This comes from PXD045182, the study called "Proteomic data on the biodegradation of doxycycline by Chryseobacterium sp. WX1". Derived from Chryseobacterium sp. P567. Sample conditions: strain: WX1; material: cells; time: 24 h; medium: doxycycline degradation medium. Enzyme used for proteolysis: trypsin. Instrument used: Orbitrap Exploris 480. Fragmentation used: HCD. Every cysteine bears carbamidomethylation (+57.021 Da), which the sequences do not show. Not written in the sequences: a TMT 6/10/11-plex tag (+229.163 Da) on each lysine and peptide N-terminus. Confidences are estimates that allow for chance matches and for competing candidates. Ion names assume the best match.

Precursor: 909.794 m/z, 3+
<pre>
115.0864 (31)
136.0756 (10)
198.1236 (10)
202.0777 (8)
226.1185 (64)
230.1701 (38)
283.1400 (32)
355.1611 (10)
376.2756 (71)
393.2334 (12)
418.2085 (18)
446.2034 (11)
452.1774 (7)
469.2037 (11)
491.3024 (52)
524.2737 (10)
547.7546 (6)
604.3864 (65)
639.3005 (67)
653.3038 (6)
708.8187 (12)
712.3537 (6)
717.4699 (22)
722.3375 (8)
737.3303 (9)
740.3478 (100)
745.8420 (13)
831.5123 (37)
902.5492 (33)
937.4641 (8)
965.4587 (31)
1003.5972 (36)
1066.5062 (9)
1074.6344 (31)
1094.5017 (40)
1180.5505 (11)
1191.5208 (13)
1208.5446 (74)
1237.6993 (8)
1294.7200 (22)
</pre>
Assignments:
imm Y	136.0756
internal-PQ-CO	198.1236
internal-PQ	226.1185
tag ion	230.1701
internal-PQG	283.1400
internal-PQE	355.1611
y1	376.2756
b1	393.2334
internal-PQGY	446.2034
internal-PQEN	469.2037
y2	491.3024
b2	524.2737
y3	604.3864
b3	639.3005
a4	712.3537
y4	717.4699
b4-H2O	722.3375
b4	740.3478
y5	831.5123
y6	902.5492
a6	937.4641
b6	965.4587
y7	1003.5972
a7	1066.5062
y8	1074.6344
b7	1094.5017
a8	1180.5505
b8-NH3	1191.5208
b8	1208.5446
y9	1237.6993
y10	1294.7200
Potential peptides:
1) YMDTPQENPQGYATANLLDK (secure, 99%)
Elemental formula: C114[13C]8H189N27[15N]2O39S | Calculated mass: 2726.3627 Da | Explained intensity: 90% | Cleavages seen: 17 of 19 | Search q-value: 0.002 | Neutral mass: 2726.360 Da